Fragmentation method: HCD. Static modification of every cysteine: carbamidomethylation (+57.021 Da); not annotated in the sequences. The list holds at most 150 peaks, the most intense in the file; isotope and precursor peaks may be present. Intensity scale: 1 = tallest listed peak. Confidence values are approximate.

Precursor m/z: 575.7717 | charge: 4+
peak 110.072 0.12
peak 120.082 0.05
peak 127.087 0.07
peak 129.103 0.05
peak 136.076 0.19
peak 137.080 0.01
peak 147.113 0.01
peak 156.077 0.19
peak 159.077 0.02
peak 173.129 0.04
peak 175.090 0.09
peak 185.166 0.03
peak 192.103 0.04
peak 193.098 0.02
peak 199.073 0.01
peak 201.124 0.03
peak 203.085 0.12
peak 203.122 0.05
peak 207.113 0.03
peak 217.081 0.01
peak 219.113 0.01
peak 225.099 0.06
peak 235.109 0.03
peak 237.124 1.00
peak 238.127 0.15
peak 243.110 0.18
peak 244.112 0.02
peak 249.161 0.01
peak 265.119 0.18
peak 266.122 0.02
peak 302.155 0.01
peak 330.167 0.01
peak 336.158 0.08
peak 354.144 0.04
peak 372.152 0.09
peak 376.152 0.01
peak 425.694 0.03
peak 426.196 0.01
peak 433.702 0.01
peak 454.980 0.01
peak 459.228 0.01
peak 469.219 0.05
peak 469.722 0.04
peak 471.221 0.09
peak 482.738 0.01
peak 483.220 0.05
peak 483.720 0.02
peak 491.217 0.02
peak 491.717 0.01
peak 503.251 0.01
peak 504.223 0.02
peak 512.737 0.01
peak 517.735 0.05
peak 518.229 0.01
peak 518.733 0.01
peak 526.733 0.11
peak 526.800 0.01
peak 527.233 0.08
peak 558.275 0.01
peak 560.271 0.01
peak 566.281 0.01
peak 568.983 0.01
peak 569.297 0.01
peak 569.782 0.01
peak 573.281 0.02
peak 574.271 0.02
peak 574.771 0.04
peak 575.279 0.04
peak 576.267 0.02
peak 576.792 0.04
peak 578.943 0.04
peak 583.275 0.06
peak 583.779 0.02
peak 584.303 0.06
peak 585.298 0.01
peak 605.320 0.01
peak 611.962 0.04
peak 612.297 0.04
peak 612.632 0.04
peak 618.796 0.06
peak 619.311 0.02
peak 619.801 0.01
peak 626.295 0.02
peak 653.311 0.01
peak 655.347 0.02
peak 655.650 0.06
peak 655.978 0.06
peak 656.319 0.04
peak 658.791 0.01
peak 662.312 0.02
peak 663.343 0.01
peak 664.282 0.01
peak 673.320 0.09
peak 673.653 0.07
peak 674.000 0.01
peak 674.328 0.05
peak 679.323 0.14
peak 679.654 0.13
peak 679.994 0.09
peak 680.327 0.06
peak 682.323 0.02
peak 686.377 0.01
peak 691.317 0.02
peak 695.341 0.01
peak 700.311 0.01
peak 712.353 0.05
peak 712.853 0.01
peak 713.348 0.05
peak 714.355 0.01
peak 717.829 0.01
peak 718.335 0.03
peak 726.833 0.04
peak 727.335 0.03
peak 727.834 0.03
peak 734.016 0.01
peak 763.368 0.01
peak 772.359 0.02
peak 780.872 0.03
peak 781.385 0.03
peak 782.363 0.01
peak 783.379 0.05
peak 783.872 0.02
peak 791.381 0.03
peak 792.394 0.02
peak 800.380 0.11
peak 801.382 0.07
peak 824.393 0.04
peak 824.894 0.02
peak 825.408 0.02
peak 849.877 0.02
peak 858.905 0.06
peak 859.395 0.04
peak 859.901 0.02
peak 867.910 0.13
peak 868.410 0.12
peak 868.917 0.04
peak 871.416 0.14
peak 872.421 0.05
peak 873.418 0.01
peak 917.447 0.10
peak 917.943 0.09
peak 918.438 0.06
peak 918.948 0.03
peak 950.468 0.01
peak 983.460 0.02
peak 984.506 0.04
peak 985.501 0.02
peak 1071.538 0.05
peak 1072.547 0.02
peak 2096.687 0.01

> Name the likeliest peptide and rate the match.
TYAMVSSHSAGHSLASELVESH (confident)

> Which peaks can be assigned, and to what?
237.12 -> a(2), 136.08 -> Y immonium, 156.08 -> y(1), 243.11 -> y(2), 265.12 -> b(2), 238.13 -> a(2) 13C, 871.42 -> y(8), 679.32 -> y(20)^3, 679.65 -> y(20)^3 13C, 867.91 -> y(17)^2, 110.07 -> H immonium, 203.09 -> int. AM, 868.41 -> y(17)^2 13C, 800.38 -> y(7), 917.45 -> y(18)^2, 679.99 -> y(20)^3 13C2, 471.22 -> y(4), 372.15 -> y(3), 175.09 -> int. AM-CO, 917.94 -> y(18)^2 13C, 336.16 -> b(3), 801.38 -> y(7) 13C, 858.91 -> y(17)-H2O^2, 225.10 -> y(2)-H2O, 584.30 -> y(5), 680.33 -> y(20)^3 13C3, 655.65 -> y(19)^3, 918.44 -> y(18)^2 13C2, 655.98 -> y(19)^3 13C, 1071.54 -> y(10), 713.35 -> y(6), 872.42 -> y(8) 13C, 712.35 -> y(14)^2, 612.63 -> y(18)^3 13C2, 656.32 -> y(19)^3 13C2, 612.30 -> y(18)^3 13C, 868.92 -> y(17)^2 13C2, 984.51 -> y(9), 354.14 -> y(3)-H2O, 611.96 -> y(18)^3, 578.94 -> y(17)^3, 173.13 -> int. SL-CO, 824.39 -> y(16)^2, 780.87 -> y(15)^2, 201.12 -> int. SL, 918.95 -> y(18)^2 13C3, 235.11 -> int. YA, 207.11 -> int. YA-CO, 985.50 -> y(9) 13C, 824.89 -> y(16)^2 13C, 849.88 -> b(17)-H2O^2, 1072.55 -> y(10) 13C, 244.11 -> y(2) 13C, 266.12 -> b(2) 13C, 159.08 -> int. SA, 518.23 -> b(10)^2, 714.36 -> y(6) 13C, 782.36 -> y(7)-H2O, 873.42 -> y(8) 13C2, 658.79 -> b(13)^2, 330.17 -> int. SEL, 695.34 -> y(6)-H2O, 712.85 -> y(14)^2 13C, 518.73 -> b(10)^2 13C, 137.08 -> Y immonium 13C, 302.16 -> int. AMV, 199.07 -> int. SE-H2O, 217.08 -> int. SE